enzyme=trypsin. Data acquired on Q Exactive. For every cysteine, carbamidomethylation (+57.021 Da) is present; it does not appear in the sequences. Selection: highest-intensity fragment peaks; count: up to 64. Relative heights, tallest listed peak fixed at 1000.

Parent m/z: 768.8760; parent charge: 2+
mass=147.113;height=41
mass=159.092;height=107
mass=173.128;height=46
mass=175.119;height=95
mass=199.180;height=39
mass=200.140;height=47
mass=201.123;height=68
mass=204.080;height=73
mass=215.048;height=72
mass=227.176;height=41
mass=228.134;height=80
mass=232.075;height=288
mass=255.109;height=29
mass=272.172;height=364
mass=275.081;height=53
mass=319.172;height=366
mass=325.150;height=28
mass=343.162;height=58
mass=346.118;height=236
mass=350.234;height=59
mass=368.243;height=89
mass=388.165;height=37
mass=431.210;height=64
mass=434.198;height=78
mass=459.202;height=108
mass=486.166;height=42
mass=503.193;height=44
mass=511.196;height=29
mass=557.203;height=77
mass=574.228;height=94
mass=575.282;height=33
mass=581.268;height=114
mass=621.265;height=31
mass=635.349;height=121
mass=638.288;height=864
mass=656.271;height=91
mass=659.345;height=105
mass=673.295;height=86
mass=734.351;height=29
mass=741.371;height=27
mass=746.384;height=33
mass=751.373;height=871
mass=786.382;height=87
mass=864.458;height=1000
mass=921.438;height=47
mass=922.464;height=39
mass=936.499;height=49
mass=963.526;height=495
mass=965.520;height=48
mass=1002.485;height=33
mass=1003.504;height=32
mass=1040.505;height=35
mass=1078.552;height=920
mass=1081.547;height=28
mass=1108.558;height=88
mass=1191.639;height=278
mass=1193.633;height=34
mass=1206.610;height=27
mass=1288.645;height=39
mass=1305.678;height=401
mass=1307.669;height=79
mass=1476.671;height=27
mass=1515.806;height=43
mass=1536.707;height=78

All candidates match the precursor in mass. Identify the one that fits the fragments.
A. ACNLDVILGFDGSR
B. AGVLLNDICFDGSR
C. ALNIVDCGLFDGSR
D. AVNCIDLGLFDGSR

Option A.

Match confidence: almost certain, 99%
Identified fragments:
* 864.458 = y8
* 1078.552 = y10
* 751.373 = y7
* 638.288 = y6
* 963.526 = y9
* 1305.678 = y12
* 319.172 = y3
* 232.075 = b2
* 1191.639 = y11
* 346.118 = b3
* 581.268 = y5
* 459.202 = b4
* 175.119 = y1
* 574.228 = b5
* 656.271 = b6-NH3
* 786.382 = b7
* 673.295 = b6
* 228.134 = internal NL
* 434.198 = y4
* 557.203 = b5-NH3
* 204.080 = a2
* 431.210 = a4
* 343.162 = internal NLD
* 275.081 = internal CN
* 200.140 = internal NL-CO
* 503.193 = internal CNLD
* 227.176 = internal IL
* 1288.645 = y12-NH3
* 199.180 = internal IL-CO
* 388.165 = internal CNL
* 621.265 = y6-NH3
* 734.351 = y7-NH3